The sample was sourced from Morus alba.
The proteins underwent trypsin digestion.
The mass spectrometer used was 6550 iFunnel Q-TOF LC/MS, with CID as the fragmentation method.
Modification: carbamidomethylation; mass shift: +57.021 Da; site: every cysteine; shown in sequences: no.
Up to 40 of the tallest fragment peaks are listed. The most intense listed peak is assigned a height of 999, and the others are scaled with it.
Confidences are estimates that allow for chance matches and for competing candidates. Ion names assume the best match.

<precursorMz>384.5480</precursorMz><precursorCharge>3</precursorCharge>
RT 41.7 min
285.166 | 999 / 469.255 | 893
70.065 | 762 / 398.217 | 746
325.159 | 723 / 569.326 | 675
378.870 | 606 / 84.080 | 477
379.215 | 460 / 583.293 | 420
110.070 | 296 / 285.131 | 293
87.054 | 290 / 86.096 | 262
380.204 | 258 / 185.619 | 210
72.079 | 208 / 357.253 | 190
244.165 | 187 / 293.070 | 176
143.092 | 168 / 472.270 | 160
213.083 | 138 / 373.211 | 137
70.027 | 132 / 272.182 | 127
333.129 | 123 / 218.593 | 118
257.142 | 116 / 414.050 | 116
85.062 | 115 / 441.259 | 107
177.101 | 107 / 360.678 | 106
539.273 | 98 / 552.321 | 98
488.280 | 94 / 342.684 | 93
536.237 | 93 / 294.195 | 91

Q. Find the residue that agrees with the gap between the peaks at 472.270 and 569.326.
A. A residue mass of 97.053, that of proline (P), matches the observed gap of 97.056.

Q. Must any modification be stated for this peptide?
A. No, none to report.

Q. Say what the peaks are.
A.
mz,ion
285.166,y_5^2
469.255,b_4
70.065,Imm-P
398.217,b_3
569.326,y_5
378.870,precursor-NH3^3
84.080,Imm-K-NH3
583.293,b_5
110.070,Imm-H
285.131,b_2
87.054,Imm-N
86.096,Imm-L/I
380.204,b_3-H2O
357.253,y_3
244.165,y_2
472.270,y_4
257.142,a_2
441.259,a_4

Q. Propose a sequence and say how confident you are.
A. HFLANPDLPK, probability 99%

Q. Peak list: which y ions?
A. y2, y3, y4 and y5.

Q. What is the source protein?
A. Putative 12-oxophytodienoate reductase 11 (L484_014299, W9S0R4, Morus notabilis), residues 328 to 337 (other genes whose proteins hold it: 2).

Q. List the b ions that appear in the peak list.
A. b2, b3, b4 and b5.